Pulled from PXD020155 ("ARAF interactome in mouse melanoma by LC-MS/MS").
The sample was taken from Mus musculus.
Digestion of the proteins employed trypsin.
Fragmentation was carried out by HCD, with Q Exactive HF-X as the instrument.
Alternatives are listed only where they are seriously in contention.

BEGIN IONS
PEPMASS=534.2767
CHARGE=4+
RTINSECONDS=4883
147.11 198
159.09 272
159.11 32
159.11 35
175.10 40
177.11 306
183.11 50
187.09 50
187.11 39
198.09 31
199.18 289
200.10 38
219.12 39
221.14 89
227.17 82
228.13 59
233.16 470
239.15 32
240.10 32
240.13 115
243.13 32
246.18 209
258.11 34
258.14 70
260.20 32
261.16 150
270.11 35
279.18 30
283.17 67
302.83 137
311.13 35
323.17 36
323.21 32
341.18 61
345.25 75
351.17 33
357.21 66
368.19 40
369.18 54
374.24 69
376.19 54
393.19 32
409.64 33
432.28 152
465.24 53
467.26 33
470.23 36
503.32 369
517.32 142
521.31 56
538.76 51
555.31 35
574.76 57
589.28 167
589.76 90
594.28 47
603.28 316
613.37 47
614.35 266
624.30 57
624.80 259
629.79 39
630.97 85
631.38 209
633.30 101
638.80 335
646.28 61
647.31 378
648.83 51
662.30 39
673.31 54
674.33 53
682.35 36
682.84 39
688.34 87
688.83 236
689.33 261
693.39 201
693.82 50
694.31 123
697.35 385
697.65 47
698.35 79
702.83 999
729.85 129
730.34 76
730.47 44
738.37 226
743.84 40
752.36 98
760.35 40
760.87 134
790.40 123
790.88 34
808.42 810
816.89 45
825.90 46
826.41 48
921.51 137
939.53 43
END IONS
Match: LLEQAWPLSEAQVQASVVK with a calcium ion in place of two protons (+37.947 Da) (unlocalised)
Match probability: 0.90
Species: Mus musculus
Observed mass: 2133.078 Da
Assigned peaks:
147.11 → y1
159.09 → immonium W
199.18 → a2
227.17 → b2
240.13 → int(ASV-H2O)
246.18 → y2
258.14 → int(ASV)
345.25 → y3
357.21 → y7-NH3^2+
432.28 → y4
503.32 → y5
555.31 → b5
613.37 → y6-H2O
614.35 → y6-NH3
631.38 → y6
648.83 → y12^2+
688.34 → y13-H2O^2+
697.35 → y13^2+
790.40 → y14^2+